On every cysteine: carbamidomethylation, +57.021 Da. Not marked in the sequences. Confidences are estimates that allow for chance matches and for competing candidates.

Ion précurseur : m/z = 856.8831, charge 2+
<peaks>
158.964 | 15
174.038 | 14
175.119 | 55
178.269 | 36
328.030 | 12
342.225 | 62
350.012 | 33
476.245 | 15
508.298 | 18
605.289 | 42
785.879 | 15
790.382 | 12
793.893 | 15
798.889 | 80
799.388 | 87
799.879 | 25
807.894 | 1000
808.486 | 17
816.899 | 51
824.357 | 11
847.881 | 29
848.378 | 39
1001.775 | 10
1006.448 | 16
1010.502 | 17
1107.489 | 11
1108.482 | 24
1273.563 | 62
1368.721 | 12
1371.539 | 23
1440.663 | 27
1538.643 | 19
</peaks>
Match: unknown
Neutral mass: 1711.752 Da

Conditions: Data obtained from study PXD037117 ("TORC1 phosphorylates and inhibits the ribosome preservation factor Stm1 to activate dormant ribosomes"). Organisms in this study: Saccharomyces cerevisiae and Homo sapiens. Experimental condition: extract: phosphopeptides (Fe(III)-IMAC enrichment). Recorded on Orbitrap Fusion Lumos.